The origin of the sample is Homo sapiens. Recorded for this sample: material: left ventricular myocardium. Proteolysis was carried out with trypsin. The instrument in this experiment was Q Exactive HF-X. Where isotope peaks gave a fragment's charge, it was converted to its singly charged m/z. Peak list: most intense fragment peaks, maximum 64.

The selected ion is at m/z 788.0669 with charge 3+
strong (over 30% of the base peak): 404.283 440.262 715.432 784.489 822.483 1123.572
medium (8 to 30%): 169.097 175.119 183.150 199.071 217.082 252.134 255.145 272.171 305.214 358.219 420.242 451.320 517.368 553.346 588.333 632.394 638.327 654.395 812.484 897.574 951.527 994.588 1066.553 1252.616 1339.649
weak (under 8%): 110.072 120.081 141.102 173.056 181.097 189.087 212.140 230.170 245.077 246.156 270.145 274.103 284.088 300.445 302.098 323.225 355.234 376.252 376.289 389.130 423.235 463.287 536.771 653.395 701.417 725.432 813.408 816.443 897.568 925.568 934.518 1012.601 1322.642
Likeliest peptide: [+304.2071]-VLDT[+79.9663]PLSEGDEPATLPAPR
Probability: 0.99
Competing matches: none found
Modified residues: a TMTpro tag on the N-terminus and phosphorylation on T4; Share of listed intensity explained: 77%; Cleavages seen: 16 of 18; Order taken from the database: P5-L6, P16-A17
Peaks accounted for: 141.102: int PA-CO, 169.097: int PA, 173.056: int GD, 175.119: y1, 189.087: int SE-CO, 199.071: int SE-H2O, 217.082: int SE, 245.077: int DE, 252.134: int PAT-H2O, 255.145: y2-NH3, 270.145: int PAT, 272.171: y2, 274.103: int SEG, 284.088: int EGD-H2O, 302.098: int EGD, 305.214: tag ion, 376.289: a1, 389.130: int SEGD, 404.283: b1, 423.235: y4-NH3, 440.262: y4, 517.368: b2, 553.346: y5, 632.394: b3, 654.395: y6, 715.432: b4-H3PO4, 725.432: y7, 812.484: b5-H3PO4, 813.408: b4, 822.483: y8, 925.568: b6-H3PO4, 951.527: y9, 1012.601: b7-H3PO4, 1066.553: y10, 1123.572: y11, 1252.616: y12, 1339.649: y13